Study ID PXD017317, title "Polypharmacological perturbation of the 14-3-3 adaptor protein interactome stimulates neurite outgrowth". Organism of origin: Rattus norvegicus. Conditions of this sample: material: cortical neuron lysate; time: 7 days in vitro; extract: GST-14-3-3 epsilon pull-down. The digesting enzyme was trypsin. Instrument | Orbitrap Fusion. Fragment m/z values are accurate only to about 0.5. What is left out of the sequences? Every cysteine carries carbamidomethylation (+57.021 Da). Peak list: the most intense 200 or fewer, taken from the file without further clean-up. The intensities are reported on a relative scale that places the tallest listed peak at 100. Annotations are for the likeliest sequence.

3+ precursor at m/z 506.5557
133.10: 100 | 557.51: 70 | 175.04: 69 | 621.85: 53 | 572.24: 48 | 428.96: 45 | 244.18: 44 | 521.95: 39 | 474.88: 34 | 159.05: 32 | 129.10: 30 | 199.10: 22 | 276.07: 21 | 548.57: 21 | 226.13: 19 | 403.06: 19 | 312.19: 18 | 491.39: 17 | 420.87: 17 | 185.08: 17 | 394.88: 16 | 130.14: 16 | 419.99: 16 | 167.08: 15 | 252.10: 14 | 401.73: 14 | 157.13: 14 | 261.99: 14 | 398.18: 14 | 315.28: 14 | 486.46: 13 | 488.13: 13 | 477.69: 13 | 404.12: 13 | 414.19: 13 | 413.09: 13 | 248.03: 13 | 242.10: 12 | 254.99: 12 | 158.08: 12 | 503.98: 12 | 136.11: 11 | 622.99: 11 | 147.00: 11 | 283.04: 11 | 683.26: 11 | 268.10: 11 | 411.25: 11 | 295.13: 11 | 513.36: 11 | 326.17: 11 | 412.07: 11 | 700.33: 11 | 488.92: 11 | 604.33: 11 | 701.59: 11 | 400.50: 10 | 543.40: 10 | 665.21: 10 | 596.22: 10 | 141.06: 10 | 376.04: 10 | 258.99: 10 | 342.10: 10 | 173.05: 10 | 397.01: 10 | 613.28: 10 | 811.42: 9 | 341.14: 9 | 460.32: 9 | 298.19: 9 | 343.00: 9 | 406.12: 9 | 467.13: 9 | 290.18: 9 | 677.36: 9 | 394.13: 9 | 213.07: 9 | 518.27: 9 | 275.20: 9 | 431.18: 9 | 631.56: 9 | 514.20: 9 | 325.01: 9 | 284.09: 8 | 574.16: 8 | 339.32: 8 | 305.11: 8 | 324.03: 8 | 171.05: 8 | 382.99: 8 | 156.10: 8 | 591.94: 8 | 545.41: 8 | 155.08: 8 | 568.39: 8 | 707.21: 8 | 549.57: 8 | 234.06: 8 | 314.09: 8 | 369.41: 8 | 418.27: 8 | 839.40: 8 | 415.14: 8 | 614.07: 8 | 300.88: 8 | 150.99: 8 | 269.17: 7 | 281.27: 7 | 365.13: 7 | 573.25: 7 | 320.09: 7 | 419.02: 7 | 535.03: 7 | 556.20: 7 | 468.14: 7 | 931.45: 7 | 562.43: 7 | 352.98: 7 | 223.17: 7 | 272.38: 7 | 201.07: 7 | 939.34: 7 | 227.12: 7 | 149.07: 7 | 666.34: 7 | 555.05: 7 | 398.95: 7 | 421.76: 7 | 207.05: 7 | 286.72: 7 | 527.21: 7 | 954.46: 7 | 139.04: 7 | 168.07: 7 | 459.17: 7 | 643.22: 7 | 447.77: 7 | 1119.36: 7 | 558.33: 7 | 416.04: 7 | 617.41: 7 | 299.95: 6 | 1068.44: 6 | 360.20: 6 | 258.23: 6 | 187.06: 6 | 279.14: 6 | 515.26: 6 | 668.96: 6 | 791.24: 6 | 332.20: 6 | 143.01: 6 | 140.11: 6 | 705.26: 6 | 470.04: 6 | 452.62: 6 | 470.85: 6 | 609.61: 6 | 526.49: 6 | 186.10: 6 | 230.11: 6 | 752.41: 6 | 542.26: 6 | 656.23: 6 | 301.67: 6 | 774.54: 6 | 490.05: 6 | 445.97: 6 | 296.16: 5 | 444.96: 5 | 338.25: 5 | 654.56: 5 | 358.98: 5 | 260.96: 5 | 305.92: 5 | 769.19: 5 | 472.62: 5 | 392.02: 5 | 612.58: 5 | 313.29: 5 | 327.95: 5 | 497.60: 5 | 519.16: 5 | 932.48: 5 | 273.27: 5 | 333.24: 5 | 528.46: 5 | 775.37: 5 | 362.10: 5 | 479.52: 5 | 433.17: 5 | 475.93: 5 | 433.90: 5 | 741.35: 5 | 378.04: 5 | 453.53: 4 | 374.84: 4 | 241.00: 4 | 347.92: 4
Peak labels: imm(Y) 136.11, y1 175.04, a2 248.03, b2 276.07, y2-NH3 295.13, y2 312.19, y6 2+ 428.96, y7 2+ 486.46, y8 2+ 521.95, y9 2+ 557.51, y4 572.24, y4 iso1 573.25, y10 2+ 621.85, y5-NH3 683.26, y5 700.33
Leading candidate: DCEAADRQPYHR (high)
PTMs: only the fixed ones
Chemical formula: C61H92N22O22S
Calculated monoisotopic mass: 1516.6477 Da
Bond coverage: 9 of 11
Organism: Rattus norvegicus
Observed mass: 1516.645 Da